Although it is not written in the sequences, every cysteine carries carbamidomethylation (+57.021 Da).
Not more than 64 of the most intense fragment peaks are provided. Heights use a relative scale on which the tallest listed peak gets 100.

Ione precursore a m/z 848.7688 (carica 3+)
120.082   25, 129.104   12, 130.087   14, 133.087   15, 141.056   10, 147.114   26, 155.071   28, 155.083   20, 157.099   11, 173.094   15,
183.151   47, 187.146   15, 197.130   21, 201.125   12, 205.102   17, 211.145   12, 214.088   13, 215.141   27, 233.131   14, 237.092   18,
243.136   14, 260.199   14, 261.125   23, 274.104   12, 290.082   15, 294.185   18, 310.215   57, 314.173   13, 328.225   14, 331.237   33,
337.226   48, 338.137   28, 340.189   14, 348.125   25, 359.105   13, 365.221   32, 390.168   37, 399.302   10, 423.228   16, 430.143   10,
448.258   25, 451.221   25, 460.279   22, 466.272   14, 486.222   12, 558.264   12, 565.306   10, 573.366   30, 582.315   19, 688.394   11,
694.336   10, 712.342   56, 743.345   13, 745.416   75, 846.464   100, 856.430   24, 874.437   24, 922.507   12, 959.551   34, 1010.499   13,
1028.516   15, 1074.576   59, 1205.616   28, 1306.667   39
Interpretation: LTLVCESAPGPITMDLTGDLEALK
Conf.: confident, 99%
Mods: only the fixed ones
Calculated mass: 2543.2863 Da
Precursor mass error: -0.7 ppm
Share of listed intensity explained: 61%
Cleavages seen: 16 of 23
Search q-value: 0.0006
From protein: Rho GDP-dissociation inhibitor 2 (ARHGDIB, P52566)
Protein positions: 72-95
Species: Homo sapiens
Measured neutral mass: 2543.285 Da
What each peak is: y1-H2O (129.104), y1-NH3 (130.087), y1 (147.114), int. PG (155.083), int. PI-CO (183.151), a2 (187.146), b2-H2O (197.130), int. PI (211.145), b2 (215.141), int. LE (243.136), y2 (260.199), int. TGD (274.104), int. CE (290.082), b3-H2O (310.215), int. LEA (314.173), b3 (328.225), y3 (331.237), int. TMD (348.125), int. PGPI (365.221), y4 (460.279), int. PGPIT (466.272), int. PITMD (558.264), y5 (573.366), y6 (688.394), y7 (745.416), y8 (846.464), b8-H2O (856.430), b8 (874.437), y9 (959.551), b10-H2O (1010.499), b10 (1028.516), y10 (1074.576), y11 (1205.616), y12 (1306.667)

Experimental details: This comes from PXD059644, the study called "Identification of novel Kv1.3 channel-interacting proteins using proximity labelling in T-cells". Species: Homo sapiens. Experimental condition: strain: Jurkat clone E6-1; material: cells; medium: RPMI-1640 with 10% FBS. Protease for the digest: trypsin. Run on Q Exactive. Fragment m/z values are singly charged equivalents where a charge could be assigned, and as recorded otherwise.